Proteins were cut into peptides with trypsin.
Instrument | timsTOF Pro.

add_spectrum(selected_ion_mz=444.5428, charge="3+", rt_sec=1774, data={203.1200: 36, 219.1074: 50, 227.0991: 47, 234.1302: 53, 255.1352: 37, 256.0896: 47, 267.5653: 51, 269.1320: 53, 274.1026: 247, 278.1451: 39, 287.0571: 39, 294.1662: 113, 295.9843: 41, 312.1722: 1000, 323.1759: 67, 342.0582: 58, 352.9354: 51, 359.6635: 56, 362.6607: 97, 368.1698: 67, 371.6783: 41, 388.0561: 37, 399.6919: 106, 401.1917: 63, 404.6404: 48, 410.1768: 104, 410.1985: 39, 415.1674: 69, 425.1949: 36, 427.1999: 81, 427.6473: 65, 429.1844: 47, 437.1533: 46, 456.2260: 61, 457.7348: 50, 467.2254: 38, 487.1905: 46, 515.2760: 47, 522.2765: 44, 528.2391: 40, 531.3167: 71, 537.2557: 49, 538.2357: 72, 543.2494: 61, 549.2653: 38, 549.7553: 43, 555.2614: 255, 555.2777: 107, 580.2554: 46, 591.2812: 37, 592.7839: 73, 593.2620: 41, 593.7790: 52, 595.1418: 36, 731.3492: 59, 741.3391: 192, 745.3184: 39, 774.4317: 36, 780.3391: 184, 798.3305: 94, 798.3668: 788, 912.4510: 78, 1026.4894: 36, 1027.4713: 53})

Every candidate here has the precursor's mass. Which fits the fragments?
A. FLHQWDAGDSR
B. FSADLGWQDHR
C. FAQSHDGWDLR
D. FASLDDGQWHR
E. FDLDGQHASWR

B (FSADLGWQDHR). How many b and y ions match? 1 for A, 11 for B, 1 for C, 5 for D and 1 for E.

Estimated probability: 99%
What each peak is: y2 312.17 | y6 798.37 | y4 555.26 | internal-SAD 274.10 | y5 741.34 | y6-H2O 780.34 | y2-H2O 294.17 | y6++ 399.69 | y3-NH3 410.18 | y5-NH3++ 362.66 | y3 427.20 | y10++ 592.78 | y4-NH3 538.24 | y7++ 456.23 | y4-H2O++ 269.13 | y4-H2O 537.26 | a3 278.15 | y9++ 549.27 | b6 591.28 | y8 1026.49